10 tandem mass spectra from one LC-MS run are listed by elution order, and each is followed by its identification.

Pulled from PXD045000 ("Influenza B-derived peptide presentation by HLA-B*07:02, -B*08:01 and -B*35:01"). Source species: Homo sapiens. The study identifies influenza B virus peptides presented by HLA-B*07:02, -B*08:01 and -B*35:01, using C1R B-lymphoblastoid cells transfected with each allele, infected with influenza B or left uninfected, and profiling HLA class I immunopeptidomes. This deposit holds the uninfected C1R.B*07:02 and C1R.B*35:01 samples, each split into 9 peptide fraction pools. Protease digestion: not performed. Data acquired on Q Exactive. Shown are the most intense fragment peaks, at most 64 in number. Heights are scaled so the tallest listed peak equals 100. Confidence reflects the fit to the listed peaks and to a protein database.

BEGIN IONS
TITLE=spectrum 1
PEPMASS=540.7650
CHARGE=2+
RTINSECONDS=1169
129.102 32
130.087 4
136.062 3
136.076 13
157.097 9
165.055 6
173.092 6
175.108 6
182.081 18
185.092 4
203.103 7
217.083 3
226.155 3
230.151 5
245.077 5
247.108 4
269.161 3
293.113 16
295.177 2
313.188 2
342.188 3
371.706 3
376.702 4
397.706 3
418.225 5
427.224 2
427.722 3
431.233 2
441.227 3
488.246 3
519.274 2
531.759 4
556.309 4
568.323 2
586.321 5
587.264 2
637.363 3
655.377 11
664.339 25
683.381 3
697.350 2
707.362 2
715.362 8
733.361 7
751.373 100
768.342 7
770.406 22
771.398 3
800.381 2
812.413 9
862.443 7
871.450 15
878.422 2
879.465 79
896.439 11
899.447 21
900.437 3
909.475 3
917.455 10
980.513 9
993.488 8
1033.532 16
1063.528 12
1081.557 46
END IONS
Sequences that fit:
1) SPKKDVDEY	0.99
Modified residues: none
Bonds covered: 7 of 8
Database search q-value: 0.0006
Interpreted peaks: 770.406 b7, 899.447 b8, 182.081 y1, 293.113 y2-H2O, 871.450 a8, 136.076 Y immonium, 896.439 y7, 655.377 b6, 157.097 a2, 993.488 y8, 768.342 y6, 556.309 b5, 376.702 b7-H2O^2, 185.092 b2, 531.759 p-H2O^2, 441.227 b8-H2O^2, 637.363 b6-H2O, 488.246 y8-H2O^2, 313.188 b3, 295.177 b3-H2O, 878.422 y7-H2O

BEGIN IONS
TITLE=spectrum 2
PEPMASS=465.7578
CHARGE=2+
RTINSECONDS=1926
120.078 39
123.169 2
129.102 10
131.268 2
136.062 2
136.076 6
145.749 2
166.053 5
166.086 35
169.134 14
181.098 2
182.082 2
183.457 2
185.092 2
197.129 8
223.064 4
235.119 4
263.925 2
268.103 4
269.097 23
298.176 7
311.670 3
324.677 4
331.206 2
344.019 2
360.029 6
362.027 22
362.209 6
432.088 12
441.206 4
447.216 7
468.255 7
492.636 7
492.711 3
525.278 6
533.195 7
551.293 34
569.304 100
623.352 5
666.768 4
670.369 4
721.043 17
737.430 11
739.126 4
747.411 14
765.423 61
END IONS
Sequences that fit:
1) KPNGATPVF	0.90
Modified residues: none
Bonds covered: 3 of 8
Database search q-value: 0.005
Interpreted peaks: 569.304 b6, 765.423 b8, 166.086 y1, 551.293 b6-H2O, 747.411 b8-H2O, 169.134 internal-PV-CO, 737.430 a8, 197.129 internal-PV, 298.176 internal-TPV, 468.255 b5, 362.209 y3, 324.677 b7-H2O^2, 441.206 internal-PNGAT

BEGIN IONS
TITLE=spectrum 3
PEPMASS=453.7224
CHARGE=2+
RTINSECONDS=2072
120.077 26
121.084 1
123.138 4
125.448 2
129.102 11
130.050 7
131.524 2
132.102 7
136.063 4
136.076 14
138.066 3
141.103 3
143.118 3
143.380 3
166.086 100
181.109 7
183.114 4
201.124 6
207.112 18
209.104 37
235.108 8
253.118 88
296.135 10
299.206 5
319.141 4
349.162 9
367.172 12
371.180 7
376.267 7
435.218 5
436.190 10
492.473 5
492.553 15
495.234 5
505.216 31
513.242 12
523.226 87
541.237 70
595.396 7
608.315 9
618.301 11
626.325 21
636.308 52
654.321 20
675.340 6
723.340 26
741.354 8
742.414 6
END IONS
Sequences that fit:
1) HASASSISF	0.99
Modified residues: none
Bonds covered: 6 of 8
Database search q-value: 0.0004
Interpreted peaks: 166.086 y1, 253.118 y2, 523.226 b6-H2O, 541.237 b6, 636.308 b7-H2O, 209.104 b2, 723.340 b8-H2O, 626.325 a7, 654.321 b7, 513.242 a6, 367.172 b4, 436.190 b5-H2O, 296.135 b3, 349.162 b4-H2O, 741.354 b8, 235.108 y2-H2O, 371.180 b8^2, 181.109 a2, 201.124 internal-SI, 183.114 internal-SI-H2O

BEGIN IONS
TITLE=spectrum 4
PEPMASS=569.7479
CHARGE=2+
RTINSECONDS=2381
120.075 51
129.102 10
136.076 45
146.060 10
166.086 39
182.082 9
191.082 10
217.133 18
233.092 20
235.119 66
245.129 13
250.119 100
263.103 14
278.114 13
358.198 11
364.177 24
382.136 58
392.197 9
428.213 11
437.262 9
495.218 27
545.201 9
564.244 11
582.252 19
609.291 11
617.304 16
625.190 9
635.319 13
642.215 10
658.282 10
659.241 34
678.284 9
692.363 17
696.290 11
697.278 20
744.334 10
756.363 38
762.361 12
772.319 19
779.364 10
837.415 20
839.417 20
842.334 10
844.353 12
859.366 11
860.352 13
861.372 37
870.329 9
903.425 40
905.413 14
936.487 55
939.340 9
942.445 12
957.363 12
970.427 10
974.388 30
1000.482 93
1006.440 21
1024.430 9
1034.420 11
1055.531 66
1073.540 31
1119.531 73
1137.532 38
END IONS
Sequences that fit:
1) NYDEHISNF	0.99
Modified residues: none
Bonds covered: 7 of 8
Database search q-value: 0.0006
Interpreted peaks: 250.119 a2, 382.136 internal-DEH, 136.076 Y immonium, 166.086 y1, 861.372 y7, 659.241 b5, 495.218 internal-DEHI, 1006.440 y8-H2O, 772.319 b6, 617.304 y5, 263.103 y2-NH3, 278.114 b2, 844.353 y7-NH3, 859.366 b7, 842.334 b7-NH3, 642.215 b5-NH3, 744.334 a6, 545.201 internal-YDEH, 1024.430 y8
Another precursor seems to contribute: HPFFKDM[Oxidation]SL, charge 2, m/z 569.27; its peaks: 235.119 b2, 609.291 y5, 756.363 y6, 903.425 y7, 1000.482 y8

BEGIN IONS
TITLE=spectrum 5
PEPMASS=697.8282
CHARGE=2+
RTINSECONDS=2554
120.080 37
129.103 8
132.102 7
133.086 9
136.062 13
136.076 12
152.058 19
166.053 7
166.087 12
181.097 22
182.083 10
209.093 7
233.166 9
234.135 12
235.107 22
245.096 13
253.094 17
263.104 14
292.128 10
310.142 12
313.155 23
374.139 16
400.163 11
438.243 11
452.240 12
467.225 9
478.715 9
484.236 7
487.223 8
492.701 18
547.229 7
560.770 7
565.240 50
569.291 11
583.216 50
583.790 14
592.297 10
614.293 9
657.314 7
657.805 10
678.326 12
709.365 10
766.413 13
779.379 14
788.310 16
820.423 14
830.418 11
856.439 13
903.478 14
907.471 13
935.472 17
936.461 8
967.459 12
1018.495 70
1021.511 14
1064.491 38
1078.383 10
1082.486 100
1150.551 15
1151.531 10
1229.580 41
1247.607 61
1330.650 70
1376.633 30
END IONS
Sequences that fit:
1) M[Oxidation]PENKTIHDFF	0.99
Modified residues: oxidation on M1
Bonds covered: 10 of 10
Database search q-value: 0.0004
Interpreted peaks: 1082.486 b9, 1018.495 b9-CH4SO, 1247.607 y10, 565.240 y4, 1229.580 b10, 1064.491 b9-H2O, 120.080 F immonium, 313.155 y2, 181.097 b2-CH4SO, 235.107 internal-DF-CO, 253.094 internal-HD, 374.139 b3, 1150.551 y9, 1021.511 y8, 263.104 internal-DF, 779.379 y6, 245.096 b2, 766.413 b7-CH4SO, 907.471 y7, 678.326 y5, 166.087 y1, 310.142 b3-CH4SO, 967.459 b8, 830.418 b7, 400.163 internal-HDF, 467.225 internal-TIHD, 547.229 y4-H2O, 484.236 b8^2

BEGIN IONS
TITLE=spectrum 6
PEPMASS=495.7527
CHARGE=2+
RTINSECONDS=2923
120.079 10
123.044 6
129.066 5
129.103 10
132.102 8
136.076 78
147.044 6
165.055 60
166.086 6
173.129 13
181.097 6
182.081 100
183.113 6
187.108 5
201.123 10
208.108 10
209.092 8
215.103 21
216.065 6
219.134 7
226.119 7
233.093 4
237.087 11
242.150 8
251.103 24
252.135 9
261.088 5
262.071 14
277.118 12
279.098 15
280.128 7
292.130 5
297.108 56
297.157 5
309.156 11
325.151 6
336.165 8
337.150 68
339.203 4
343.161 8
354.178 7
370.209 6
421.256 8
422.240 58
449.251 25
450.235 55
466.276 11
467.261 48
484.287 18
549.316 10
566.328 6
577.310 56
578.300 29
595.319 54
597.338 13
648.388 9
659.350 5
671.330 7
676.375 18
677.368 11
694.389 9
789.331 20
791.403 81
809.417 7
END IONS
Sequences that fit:
1) QPAGLQVDY	0.99
Modified residues: none
Bonds covered: 7 of 8
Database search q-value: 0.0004
Interpreted peaks: 182.081 y1, 791.403 b8-H2O, 136.076 Y immonium, 337.150 b4-NH3, 297.108 y2, 577.310 b6-H2O, 450.235 b5-NH3, 595.319 b6, 467.261 b5, 578.300 b6-NH3, 449.251 b5-H2O, 215.103 internal-VD, 676.375 b7-H2O, 279.098 y2-H2O, 677.368 b7-NH3, 208.108 b2-H2O, 694.389 b7, 242.150 internal-LQ, 343.161 internal-QVD, 209.092 b2-NH3, 336.165 b4-H2O, 354.178 b4, 809.417 b8, 226.119 b2, 280.128 b3-NH3, 566.328 internal-PAGLQV, 370.209 internal-AGLQ, 129.066 internal-AG, 187.108 internal-VD-CO, 297.157 b3, 339.203 internal-PAGL

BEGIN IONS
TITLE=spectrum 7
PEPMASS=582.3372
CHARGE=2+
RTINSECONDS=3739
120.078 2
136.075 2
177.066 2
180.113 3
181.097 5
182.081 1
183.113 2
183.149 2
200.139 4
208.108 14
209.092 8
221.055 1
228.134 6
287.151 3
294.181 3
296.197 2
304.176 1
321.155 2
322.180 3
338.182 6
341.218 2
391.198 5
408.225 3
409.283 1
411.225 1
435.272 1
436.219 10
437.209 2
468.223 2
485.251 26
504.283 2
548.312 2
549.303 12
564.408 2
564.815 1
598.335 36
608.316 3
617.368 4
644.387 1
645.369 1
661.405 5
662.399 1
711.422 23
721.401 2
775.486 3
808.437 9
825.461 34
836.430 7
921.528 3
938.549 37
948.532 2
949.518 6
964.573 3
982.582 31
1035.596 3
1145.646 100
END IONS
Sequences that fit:
1) QPINLIFRY	0.99
Modified residues: none
Bonds covered: 8 of 8
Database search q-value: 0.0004
Interpreted peaks: 938.549 y7, 598.335 y4, 825.461 y6, 982.582 b8, 485.251 y3, 711.422 y5, 208.108 b2-H2O, 549.303 b5-NH3, 436.219 b4-NH3, 808.437 y6-NH3, 209.092 b2-NH3, 338.182 y2, 228.134 internal-IN, 661.405 b6-H2O, 200.139 internal-IN-CO, 1035.596 y8, 964.573 b8-H2O, 341.218 internal-INL, 321.155 y2-NH3, 468.223 y3-NH3, 136.075 Y immonium, 182.081 y1, 304.176 internal-FR

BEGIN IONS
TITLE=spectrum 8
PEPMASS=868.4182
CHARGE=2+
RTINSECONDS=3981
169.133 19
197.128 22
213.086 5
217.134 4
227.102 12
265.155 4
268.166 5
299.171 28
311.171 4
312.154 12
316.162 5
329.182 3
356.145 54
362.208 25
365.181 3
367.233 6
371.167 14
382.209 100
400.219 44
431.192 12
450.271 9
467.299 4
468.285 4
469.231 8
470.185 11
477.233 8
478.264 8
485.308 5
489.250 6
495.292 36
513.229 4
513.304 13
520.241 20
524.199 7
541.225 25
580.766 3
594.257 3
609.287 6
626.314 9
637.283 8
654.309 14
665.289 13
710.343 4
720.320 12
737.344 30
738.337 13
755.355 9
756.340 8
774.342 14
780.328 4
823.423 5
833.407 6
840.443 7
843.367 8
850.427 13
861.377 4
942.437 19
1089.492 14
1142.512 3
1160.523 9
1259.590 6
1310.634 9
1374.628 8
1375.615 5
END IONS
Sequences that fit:
1) M[Oxidation]PQSGTGVSVEAVDPVF	0.90
Modified residues: oxidation on M1
Bonds covered: 7 of 16
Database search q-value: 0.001
Interpreted peaks: 362.208 y3, 942.437 b10-H2O, 774.342 b8, 1089.492 b11, 1160.523 b12, 843.367 b9-H2O, 756.340 b8-H2O, 1374.628 b14, 477.233 y4, 1259.590 b13, 861.377 b9, 265.155 y2, 710.343 b8-CH4SO, 1142.512 b12-H2O

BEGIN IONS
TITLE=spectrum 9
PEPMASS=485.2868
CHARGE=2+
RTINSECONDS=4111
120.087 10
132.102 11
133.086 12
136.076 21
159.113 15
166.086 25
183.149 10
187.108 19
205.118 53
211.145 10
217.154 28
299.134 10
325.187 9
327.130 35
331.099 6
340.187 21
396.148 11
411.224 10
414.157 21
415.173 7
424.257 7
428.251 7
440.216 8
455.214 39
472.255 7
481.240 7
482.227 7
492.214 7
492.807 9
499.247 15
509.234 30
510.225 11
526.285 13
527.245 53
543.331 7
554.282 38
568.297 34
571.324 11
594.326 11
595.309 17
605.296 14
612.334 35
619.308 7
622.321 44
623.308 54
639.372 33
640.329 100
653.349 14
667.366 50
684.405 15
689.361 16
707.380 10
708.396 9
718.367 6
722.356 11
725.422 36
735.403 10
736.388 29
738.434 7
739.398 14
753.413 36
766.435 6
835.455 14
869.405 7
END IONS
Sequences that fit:
1) LPDNSILVV	0.99
Modified residues: none
Bonds covered: 5 of 8
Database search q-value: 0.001
Interpreted peaks: 640.329 b6, 623.308 b6-NH3, 527.245 b5, 622.321 b6-H2O, 753.413 b7, 725.422 a7, 612.334 a6, 327.130 internal-PDN, 509.234 b5-H2O, 736.388 b7-NH3, 217.154 y2, 499.247 a5, 835.455 b8-NH3, 735.403 b7-H2O, 183.149 a2, 211.145 b2, 440.216 b4, 428.251 internal-NSIL

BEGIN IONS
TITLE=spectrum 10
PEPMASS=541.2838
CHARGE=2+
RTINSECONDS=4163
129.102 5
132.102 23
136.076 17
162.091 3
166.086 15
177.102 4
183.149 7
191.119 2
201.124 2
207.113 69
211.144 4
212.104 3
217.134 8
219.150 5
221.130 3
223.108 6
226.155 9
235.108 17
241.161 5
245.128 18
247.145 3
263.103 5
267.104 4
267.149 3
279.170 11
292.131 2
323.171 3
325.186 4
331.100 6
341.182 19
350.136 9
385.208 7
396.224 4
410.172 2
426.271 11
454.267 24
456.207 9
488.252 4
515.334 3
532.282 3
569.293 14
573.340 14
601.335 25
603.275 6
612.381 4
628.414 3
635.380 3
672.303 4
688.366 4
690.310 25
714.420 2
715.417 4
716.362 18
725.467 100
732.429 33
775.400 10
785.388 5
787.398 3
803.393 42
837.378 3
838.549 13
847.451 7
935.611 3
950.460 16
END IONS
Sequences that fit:
1) SFDPKDIFL	0.99
Modified residues: none
Bonds covered: 6 of 8
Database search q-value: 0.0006
Interpreted peaks: 207.113 a2, 803.393 b7, 732.429 y6, 690.310 b6, 601.335 internal-PKDIF, 454.267 internal-PKDI, 132.102 y1, 341.182 internal-DPK, 235.108 b2, 950.460 b8, 279.170 y2, 775.400 a7, 350.136 b3, 456.207 internal-DPKD, 847.451 y7, 785.388 b7-H2O, 488.252 internal-FDPK, 672.303 b6-H2O, 635.380 y5, 532.282 p-H2O^2, 714.420 y6-H2O
Another precursor seems to contribute: FPIPLINRL, charge 2, m/z 541.84; its peaks: 245.128 b2, 515.334 y4, 628.414 y5, 725.467 y6, 838.549 y7